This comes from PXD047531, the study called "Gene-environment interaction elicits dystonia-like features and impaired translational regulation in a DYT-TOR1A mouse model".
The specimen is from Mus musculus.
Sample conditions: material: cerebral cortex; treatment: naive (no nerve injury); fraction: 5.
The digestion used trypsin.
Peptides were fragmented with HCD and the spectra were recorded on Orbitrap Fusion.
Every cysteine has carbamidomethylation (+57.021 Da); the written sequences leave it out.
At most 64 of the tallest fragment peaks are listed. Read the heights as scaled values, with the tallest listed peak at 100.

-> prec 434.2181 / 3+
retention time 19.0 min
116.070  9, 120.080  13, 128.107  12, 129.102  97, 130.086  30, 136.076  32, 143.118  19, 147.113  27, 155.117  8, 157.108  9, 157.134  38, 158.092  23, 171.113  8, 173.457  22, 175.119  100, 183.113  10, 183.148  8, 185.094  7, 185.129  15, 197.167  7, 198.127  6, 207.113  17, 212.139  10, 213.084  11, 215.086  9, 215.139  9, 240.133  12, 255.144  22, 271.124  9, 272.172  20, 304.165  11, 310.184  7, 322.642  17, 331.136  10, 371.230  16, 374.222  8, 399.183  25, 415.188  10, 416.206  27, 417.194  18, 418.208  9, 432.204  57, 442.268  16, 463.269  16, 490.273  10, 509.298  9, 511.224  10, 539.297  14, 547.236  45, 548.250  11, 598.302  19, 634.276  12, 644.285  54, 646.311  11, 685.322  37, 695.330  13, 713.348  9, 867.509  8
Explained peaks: {"157.108": "y1-H2O", "158.092": "y1-NH3", "175.119": "y1", "240.133": "b2-H2O", "255.144": "y2-NH3", "272.172": "y2", "322.642": "y5++", "371.230": "b3", "432.204": "y3", "442.268": "b4", "547.236": "y4", "644.285": "y5"}
Best match: KELANTPDCPR
Assignment confidence: 90%
Molecular formula: C53H89N17O19S
Mass error: +6.4 ppm
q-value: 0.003
Neutral mass: 1299.632 Da